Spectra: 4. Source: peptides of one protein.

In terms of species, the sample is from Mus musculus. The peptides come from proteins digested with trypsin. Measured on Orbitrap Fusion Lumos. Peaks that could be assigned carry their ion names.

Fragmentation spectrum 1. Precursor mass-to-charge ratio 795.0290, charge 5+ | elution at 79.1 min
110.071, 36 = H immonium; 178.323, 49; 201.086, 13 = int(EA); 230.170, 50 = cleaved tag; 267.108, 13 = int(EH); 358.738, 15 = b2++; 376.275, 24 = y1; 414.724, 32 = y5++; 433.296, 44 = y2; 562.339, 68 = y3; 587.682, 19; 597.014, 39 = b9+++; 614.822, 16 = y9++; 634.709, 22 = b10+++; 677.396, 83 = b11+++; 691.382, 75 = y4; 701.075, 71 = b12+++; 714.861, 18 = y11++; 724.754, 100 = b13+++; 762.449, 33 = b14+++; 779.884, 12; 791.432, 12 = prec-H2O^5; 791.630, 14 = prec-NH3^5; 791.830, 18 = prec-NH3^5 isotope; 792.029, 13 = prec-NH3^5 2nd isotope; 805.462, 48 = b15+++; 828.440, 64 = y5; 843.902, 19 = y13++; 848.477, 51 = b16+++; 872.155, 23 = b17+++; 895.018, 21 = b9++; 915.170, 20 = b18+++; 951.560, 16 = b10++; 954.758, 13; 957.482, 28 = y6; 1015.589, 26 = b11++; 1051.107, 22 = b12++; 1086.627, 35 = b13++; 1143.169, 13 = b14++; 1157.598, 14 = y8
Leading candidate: (+229.16)-K(+229.16)Q(+0.98)IEQEK(+229.16)SELQAALEEAEASLEHEEGK(+229.16) - high or (+229.16)-K(+229.16)QIEQ(+0.98)EK(+229.16)SELQAALEEAEASLEHEEGK(+229.16) - very low
These differ only in where the modification sits.

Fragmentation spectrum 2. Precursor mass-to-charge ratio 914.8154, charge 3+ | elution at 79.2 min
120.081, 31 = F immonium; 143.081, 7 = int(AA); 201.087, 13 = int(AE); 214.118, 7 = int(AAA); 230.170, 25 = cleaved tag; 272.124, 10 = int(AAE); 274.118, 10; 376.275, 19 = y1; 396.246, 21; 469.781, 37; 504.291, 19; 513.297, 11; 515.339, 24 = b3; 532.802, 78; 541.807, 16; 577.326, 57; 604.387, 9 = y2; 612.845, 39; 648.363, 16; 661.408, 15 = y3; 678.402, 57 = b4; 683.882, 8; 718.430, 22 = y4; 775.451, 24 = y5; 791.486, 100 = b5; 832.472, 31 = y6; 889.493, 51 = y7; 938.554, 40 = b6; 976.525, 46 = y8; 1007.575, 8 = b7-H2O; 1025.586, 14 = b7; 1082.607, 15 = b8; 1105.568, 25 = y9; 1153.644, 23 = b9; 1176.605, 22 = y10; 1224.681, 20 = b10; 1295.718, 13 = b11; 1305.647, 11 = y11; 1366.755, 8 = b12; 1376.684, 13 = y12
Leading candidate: (+229.16)-TLAYLFSGAAAAAEAESGGGGGK(+100.02)K(+229.16) - high

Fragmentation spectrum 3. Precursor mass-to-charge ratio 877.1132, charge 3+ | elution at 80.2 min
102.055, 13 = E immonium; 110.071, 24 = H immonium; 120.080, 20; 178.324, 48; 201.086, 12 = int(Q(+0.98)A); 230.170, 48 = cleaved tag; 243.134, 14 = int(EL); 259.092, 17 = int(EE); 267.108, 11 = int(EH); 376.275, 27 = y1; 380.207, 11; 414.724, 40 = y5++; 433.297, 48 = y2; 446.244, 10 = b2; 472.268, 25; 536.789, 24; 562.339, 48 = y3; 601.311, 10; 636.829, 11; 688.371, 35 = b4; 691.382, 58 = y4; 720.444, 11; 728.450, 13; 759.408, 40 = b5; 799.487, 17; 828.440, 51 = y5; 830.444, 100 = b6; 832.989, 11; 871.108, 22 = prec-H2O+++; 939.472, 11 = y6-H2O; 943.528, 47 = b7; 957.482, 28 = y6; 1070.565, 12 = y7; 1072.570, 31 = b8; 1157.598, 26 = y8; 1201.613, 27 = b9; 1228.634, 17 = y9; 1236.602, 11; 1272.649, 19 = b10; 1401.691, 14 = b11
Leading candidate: (+229.16)-SELQ(+0.98)AALEEAEASLEHEEGK(+229.16) - high

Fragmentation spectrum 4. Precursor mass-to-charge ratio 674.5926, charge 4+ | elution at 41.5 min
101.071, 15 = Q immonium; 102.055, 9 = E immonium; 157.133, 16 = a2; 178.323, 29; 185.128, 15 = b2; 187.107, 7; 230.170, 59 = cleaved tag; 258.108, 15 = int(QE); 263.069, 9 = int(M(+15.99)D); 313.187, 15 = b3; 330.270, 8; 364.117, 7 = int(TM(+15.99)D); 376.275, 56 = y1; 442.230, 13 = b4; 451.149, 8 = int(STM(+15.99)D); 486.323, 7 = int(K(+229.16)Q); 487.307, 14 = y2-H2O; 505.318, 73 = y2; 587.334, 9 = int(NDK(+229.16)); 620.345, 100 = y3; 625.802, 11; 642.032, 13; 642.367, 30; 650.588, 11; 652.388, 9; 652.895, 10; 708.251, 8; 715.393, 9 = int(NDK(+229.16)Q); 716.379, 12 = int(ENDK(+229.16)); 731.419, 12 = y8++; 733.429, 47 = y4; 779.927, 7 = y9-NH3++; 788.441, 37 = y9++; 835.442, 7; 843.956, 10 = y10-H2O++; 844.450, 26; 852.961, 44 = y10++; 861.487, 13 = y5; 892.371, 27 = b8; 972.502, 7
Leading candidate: LAQESTM(+15.99)DVENDK(+229.16)QQLDEK(+229.16) - very high

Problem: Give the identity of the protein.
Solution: Myosin-1 (Myh1, Q5SX40).